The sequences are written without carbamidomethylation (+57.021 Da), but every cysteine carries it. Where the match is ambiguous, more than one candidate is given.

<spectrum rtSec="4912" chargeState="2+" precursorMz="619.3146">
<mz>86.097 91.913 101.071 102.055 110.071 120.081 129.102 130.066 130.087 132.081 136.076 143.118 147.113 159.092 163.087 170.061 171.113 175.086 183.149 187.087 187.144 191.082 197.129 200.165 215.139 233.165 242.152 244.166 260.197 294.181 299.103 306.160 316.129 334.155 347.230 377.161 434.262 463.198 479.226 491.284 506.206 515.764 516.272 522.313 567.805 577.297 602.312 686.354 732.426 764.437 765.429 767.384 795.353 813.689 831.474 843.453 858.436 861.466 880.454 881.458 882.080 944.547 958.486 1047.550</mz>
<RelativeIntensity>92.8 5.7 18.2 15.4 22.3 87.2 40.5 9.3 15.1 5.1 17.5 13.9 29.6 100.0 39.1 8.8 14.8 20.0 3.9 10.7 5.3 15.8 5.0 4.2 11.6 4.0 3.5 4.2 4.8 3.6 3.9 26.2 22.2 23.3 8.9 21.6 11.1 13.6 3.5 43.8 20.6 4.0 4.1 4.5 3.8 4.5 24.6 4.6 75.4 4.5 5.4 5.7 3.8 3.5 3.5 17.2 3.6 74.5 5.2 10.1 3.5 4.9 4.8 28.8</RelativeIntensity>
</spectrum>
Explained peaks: L/I immonium (86.10), Q immonium (101.07), E immonium (102.06), F immonium (120.08), y1-H2O (129.10), y1-NH3 (130.09), y1 (147.11), W immonium (159.09), a1 (163.09), b1 (191.08), int IQ (242.15), y2 (260.20), int WE (316.13), y3 (347.23), b2 (377.16), y4 (434.26), y5 (491.28), b3 (506.21), y9-NH3^2 (515.76), y6-NH3 (602.31), y7 (732.43), y8-H2O (843.45), y8 (861.47), y9 (1047.55)
ID: [Carbamyl]-FWEIQGSSLK
Probability: 99%
Modified residues: carbamylation on the N-terminus
Formula: C57H84N14O17
Precursor error: +0.6 ppm
Neutral mass: 1236.615 Da
Order not shown by the fragments: I4-Q5

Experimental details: The sample analysed here came from Homo sapiens. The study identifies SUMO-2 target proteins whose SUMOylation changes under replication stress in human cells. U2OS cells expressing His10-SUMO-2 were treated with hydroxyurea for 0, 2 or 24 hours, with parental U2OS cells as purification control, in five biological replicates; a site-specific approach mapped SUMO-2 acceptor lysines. Conditions of this sample: strain: U2OS; treatment: hydroxyurea; time: 24 h; extract: His10-SUMO-2 conjugate purification (denaturing). Peptides were produced with trypsin as the protease. Fragmentation = HCD.